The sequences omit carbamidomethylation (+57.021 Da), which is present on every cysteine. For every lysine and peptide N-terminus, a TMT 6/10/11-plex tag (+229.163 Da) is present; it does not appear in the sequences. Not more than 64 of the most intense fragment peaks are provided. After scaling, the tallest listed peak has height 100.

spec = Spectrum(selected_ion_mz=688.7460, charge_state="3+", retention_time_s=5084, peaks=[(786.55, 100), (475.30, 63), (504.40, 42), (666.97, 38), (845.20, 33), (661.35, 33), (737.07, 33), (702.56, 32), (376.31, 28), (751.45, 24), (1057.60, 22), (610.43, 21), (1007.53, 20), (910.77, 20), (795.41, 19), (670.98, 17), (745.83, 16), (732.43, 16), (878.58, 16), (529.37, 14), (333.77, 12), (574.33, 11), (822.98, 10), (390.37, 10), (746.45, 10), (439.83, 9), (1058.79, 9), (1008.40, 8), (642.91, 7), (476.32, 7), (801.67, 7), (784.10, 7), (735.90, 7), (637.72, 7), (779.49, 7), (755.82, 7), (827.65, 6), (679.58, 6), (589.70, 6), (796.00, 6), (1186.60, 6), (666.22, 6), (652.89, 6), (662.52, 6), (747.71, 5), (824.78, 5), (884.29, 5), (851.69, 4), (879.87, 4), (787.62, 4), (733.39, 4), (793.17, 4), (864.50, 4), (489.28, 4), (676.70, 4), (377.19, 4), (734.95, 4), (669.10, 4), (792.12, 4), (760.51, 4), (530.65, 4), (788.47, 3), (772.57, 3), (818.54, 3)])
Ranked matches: {"GEIHIVEPDLASVVK": "very strong, 99%"}
Modifications: only the fixed ones; Formula: C88[13C]8H160N20[15N]2O27; Theoretical neutral mass: 2063.2032 Da; Cleavages seen: 10 of 14; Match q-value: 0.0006; Protein: UDP-N-acetyl-D-mannosamine dehydrogenase (wecC, P67066); Organism: Escherichia coli; Observed mass: 2063.216 Da; Stretches of unproven order: G1-H4, P8-D9
Fragment assignments:
b13-H2O++	786.55
y2	475.30
b7++	504.40
b10++	666.97
b14++	845.20
y4	661.35
b12-H2O++	737.07
b11++	702.56
y1	376.31
a5	751.45
y8	1057.60
b9++	610.43
b7	1007.53
b13++	795.41
b12++	745.83
y5	732.43
b6	878.58
b3 or y8++	529.37
b4++	333.77
y3	574.33
b5++	390.37
b6++	439.83
y8 13C	1058.79
b7 13C	1008.40
y2 13C	476.32
b5	779.49
y9	1186.60
y4 13C	662.52
y5 13C	733.39
y1 13C	377.19

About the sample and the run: Organism of origin: Escherichia coli. Sample details: strain: DH5-alpha; material: cell lysate digest; medium: LB broth. The digest was prepared with trypsin. The instrument was Orbitrap Fusion, and the fragmentation method was CID. Fragment m/z values are accurate only to about 0.5.